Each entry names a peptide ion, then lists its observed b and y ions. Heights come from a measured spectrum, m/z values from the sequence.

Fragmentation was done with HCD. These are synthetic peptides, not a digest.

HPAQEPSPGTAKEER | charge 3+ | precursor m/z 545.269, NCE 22
  175.119 6 <y1+>
  235.119 57 <b2+>
  304.162 8 <y2+>
  330.659 2 <b6++>
  374.175 5 <b7++>
  433.204 2 <y3+>
  444.233 38 <y8++>
  536.275 39 <y10++>
  561.299 4 <y4+>
  563.257 19 <b5+>
  600.796 5 <y11++>
  601.302 2 <b12++>
  632.336 4 <y5+>
  664.826 10 <y12++>
  665.823 14 <b13++>
  700.344 100 <y13++>
  730.344 11 <b14++>
  733.384 2 <y6+>
  747.342 14 <b7+>
  748.871 58 <y14++>
  887.458 8 <y8+>
  1071.543 4 <y10+>

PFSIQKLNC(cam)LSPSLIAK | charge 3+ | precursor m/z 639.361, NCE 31
  147.113 69 <y1+>
  218.150 45 <y2+>
  245.128 76 <b2+>
  331.234 21 <y3+>
  332.160 34 <b3+>
  444.318 7 <y4+>
  445.245 10 <b4+>
  544.781 7 <b9++>
  573.303 22 <b5+>
  601.324 7 <b10++>
  628.403 75 <y6+>
  644.840 10 <b11++>
  672.389 27 <y12++>
  701.398 14 <b6+>
  715.435 76 <y7+>
  736.419 24 <y13++>
  792.961 11 <y14++>
  828.519 25 <y8+>
  836.477 100 <y15++>
  885.485 8 <b16++>
  910.011 52 <y16++>
  988.550 21 <y9+>
  1102.593 42 <y10+>
  1215.677 23 <y11+>
  1343.771 11 <y12+>

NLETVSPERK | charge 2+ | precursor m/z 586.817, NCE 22
  147.113 5 <y1+>
  228.134 83 <b2+>
  303.214 27 <y2+>
  357.177 40 <b3+>
  408.732 3 <y7++>
  458.225 26 <b4+>
  473.254 62 <y8++>
  513.764 5 <b9++>
  529.309 44 <y4+>
  529.796 22 <y9++>
  557.293 15 <b5+>
  616.341 100 <y5+>
  644.325 12 <b6+>
  715.410 38 <y6+>
  816.457 74 <y7+>
  870.420 11 <b8+>
  945.500 68 <y8+>
  1026.521 5 <b9+>

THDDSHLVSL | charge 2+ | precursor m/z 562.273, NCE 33
  110.071 9 <H immonium>
  132.102 5 <y1+>
  219.134 19 <y2+>
  239.114 23 <b2+>
  318.202 2 <y3+>
  347.133 100 <b6++>
  354.141 3 <b3+>
  403.675 51 <b7++>
  453.209 11 <b8++>
  469.168 6 <b4+>
  496.725 5 <b9++>
  511.749 3 <y9++>
  556.200 10 <b5+>
  693.259 47 <b6+>
  806.343 11 <b7+>
  885.431 2 <y8+>
  905.411 2 <b8+>

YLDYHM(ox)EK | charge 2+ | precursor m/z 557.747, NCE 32
  147.113 6 <y1+>
  276.155 3 <y2+>
  277.155 30 <b2+>
  280.628 1 <y4++>
  362.160 11 <y5++>
  392.182 23 <b3+>
  419.674 27 <y6++>
  423.191 23 <y3+>
  476.216 43 <y7++>
  560.250 30 <y4+>
  723.313 31 <y5+>
  838.340 100 <y6+>
  839.339 1 <b6+>
  951.424 20 <y7+>
  968.382 3 <b7+>

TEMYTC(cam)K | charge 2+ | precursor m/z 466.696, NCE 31
  147.113 13 <y1+>
  231.098 86 <b2+>
  286.131 4 <y4++>
  307.143 63 <y2+>
  351.651 2 <y5++>
  362.138 4 <b3+>
  408.191 67 <y3+>
  571.254 52 <y4+>
  702.295 100 <y5+>
  831.338 18 <y6+>

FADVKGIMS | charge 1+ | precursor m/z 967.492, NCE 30
  219.113 10 <b2+>
  334.140 100 <b3+>
  433.208 27 <b4+>
  535.291 38 <y5+>
  561.303 9 <b5+>
  618.325 51 <b6+>
  634.359 12 <y6+>
  731.409 41 <b7+>
  749.386 4 <y7+>
  862.449 17 <b8+>

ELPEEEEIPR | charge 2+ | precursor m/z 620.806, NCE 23
  243.134 4 <b2+>
  272.172 6 <y2+>
  385.256 1 <y3+>
  499.743 100 <y8++>
  514.298 2 <y4+>
  556.285 1 <y9++>
  643.341 3 <y5+>
  772.384 4 <y6+>
  901.426 2 <y7+>
  998.479 15 <y8+>

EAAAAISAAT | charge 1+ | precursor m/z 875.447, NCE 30
  120.066 2 <y1+>
  201.087 6 <b2+>
  272.124 29 <b3+>
  343.161 45 <b4+>
  349.172 2 <y4+>
  414.198 100 <b5+>
  527.282 25 <b6+>
  614.314 13 <b7+>
  685.352 10 <b8+>
  756.389 5 <b9+>

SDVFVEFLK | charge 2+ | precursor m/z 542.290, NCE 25
  147.113 7 <y1+>
  203.066 30 <b2+>
  260.197 6 <y2+>
  302.135 36 <b3+>
  391.726 3 <y6++>
  407.265 9 <y3+>
  441.260 13 <y7++>
  449.203 9 <b4+>
  536.308 21 <y4+>
  548.271 3 <b5+>
  635.376 54 <y5+>
  677.314 2 <b6+>
  782.445 100 <y6+>
  824.383 2 <b7+>
  881.513 31 <y7+>
  996.540 3 <y8+>

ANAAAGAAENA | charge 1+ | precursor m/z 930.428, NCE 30
  186.087 40 <b2+>
  204.098 29 <y2+>
  257.124 100 <b3+>
  328.162 88 <b4+>
  333.140 22 <y3+>
  399.199 41 <b5+>
  456.220 59 <b6+>
  527.257 87 <b7+>
  532.236 16 <y6+>
  598.294 25 <b8+>
  603.273 21 <y7+>

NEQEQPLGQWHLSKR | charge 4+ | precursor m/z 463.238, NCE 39
  175.119 64 <y1+>
  244.093 30 <b2+>
  303.214 10 <y2+>
  320.698 36 <y5++>
  372.151 50 <b3+>
  390.246 59 <y3+>
  407.900 1 <y10+++>
  413.738 26 <y6++>
  477.767 2 <y7++>
  501.194 36 <b4+>
  503.330 96 <y4+>
  506.278 66 <y8++>
  562.820 27 <y9++>
  611.346 15 <y10++>
  629.253 9 <b5+>
  640.389 100 <y5+>
  826.468 60 <y6+>
  954.527 6 <y7+>
  1011.548 33 <y8+>
  1124.632 9 <y9+>